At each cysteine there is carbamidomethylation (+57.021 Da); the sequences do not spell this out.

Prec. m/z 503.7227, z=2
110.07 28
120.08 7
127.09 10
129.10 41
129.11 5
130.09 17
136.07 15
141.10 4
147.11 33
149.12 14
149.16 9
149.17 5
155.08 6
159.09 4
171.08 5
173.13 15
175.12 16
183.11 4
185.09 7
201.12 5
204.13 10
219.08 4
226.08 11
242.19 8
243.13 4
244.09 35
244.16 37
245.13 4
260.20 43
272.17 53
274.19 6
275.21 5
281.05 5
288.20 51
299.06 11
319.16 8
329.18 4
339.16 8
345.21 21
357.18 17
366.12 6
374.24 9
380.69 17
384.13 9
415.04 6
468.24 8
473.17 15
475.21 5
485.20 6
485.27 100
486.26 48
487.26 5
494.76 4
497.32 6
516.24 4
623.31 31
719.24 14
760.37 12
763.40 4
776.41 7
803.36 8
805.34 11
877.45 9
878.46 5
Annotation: 175.12 y1 +R, 288.20 y2 +I, 623.31 y5 +GYD, 760.37 y6 +H, 380.69 y6^2+, 384.13 b3 +DMH, 719.24 b6 +GYD, 366.12 b3-H2O, 219.08 a2, 473.17 int(HGYD), 110.07 Imm-H, 129.11 Imm-R, 136.07 Imm-Y
Candidates: {"DMHGYDIR": "90%"}
Modifications: none | Chemical formula: C42H63N13O14S | Theoretical neutral mass: 1005.4338 Da | Error: -2.9 ppm | Bonds covered: 4 of 7 | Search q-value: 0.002 | Protein: Sarcosine dehydrogenase, mitochondrial (SARDH, Q9UL12) | Organism: Homo sapiens | Precursor neutral mass: 1005.431 Da

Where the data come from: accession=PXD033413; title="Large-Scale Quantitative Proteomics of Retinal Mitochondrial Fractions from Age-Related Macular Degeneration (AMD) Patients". The sample was obtained from Homo sapiens. Sample conditions: material: retinal pigment epithelium, organelle-enriched fraction; clinical group: early AMD (Minnesota Grading System stage 2). Cleaved with trypsin. MS instrument: Orbitrap Fusion Lumos.